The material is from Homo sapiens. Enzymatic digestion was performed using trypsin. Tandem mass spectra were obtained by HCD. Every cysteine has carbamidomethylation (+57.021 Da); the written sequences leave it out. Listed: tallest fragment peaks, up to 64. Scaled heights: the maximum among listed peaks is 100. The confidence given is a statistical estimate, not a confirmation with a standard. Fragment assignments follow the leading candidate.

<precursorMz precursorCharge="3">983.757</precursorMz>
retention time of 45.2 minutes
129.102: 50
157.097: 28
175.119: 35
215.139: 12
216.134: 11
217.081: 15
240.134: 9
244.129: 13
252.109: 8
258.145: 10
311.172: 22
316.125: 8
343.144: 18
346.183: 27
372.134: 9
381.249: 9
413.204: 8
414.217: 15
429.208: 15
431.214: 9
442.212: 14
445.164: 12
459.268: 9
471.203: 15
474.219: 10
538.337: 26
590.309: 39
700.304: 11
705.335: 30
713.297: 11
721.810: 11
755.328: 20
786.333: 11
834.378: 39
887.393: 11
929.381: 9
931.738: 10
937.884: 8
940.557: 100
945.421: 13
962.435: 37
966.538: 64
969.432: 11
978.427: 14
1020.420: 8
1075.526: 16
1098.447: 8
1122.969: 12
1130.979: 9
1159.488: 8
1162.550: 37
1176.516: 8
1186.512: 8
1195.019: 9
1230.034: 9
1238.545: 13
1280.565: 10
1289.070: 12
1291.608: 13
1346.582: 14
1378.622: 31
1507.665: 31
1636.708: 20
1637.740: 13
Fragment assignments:
m/z 175.119: y1 +R
m/z 346.183: y3 +GN
m/z 459.268: y4 +L
m/z 590.309: y5 +M
m/z 705.335: y6 +D
m/z 834.378: y7 +E
m/z 962.435: y8 +Q
m/z 1075.526: y9 +L
m/z 1162.550: y10 +S
m/z 1291.608: y11 +E
m/z 1378.622: y12 +S
m/z 1507.665: y13 +E
m/z 1636.708: y14 +E
m/z 887.393: y15++ +H
m/z 1130.979: y19++
m/z 1195.019: y20++ +K
m/z 1238.545: y21++ +S
m/z 1289.070: y22++ +T
m/z 1346.582: y23++ +D
m/z 157.097: b1 +[+43.0058]-L
m/z 258.145: b2 +T
m/z 474.219: b4 +DT
m/z 1176.516: b10
m/z 721.810: b12++ +HE
m/z 786.333: b13++ +E
m/z 937.884: b16++ +SES
m/z 1122.969: b19++ +LQE
m/z 945.421: y8-NH3
m/z 1186.512: y20-NH3++
m/z 1230.034: y21-NH3++
m/z 1280.565: y22-NH3++
m/z 240.134: b2-H2O
m/z 1159.488: b10-NH3
m/z 713.297: b12-NH3++
m/z 929.381: b16-NH3++
m/z 129.102: a1
m/z 216.134: int(SK)
m/z 217.081: int(TD)
m/z 244.129: int(KD)
m/z 252.109: int(NH)
Suggested sequence: [+43.0058]-LTDTSKDEENHEESESLQEDMLGNR
How sure: secure
Also possible: -
Mods: carbamylation on the N-terminus; Chemical formula: C116H185N35O53S; Cleavages seen: 20 of 24; Taxon: Homo sapiens; Residues the ladder does not order: D7-N10, G23-N24